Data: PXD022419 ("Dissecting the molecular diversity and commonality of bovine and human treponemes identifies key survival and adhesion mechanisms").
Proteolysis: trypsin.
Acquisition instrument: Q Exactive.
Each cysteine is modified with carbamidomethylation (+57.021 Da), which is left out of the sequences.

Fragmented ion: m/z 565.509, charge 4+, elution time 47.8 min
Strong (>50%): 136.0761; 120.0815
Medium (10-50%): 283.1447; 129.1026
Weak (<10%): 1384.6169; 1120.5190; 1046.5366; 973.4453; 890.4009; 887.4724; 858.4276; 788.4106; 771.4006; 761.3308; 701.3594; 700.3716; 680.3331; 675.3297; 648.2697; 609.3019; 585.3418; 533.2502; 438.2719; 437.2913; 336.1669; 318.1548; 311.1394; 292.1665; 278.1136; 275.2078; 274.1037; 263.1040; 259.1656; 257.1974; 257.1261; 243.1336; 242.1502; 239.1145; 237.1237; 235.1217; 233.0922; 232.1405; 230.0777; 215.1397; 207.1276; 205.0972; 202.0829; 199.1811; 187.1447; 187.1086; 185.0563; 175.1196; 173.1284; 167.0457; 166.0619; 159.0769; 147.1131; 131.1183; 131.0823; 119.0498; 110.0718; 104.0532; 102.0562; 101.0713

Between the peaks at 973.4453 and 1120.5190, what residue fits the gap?
They sit 147.0737 apart, and that matches phenylalanine (F) (residue mass 147.0684).

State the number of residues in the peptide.
Length: 18 residues.

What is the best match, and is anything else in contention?
FYNDTPHTYFDSADFYKK
Match confidence: 99%
Other contenders: none found

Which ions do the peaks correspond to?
{"110.0718": "imm. H", "120.0815": "imm. F", "129.1026": "y1-H2O", "131.0823": "int. SA-CO", "136.0761": "imm. Y", "147.1131": "y1", "159.0769": "int. SA", "202.0829": "int. ND-CO", "230.0777": "int. ND", "239.1145": "int. HT", "257.1974": "y2-H2O", "263.1040": "int. FD", "274.1037": "int. DSA", "275.2078": "y2", "278.1136": "int. YN", "283.1447": "a2", "292.1665": "int. YK", "311.1394": "b2", "318.1548": "int. TPH-H2O", "336.1669": "int. TPH", "438.2719": "y3", "585.3418": "y4", "700.3716": "y5", "761.3308": "int. PHTYFD", "771.4006": "y6", "858.4276": "y7", "973.4453": "y8", "1120.5190": "y9", "1384.6169": "y11"}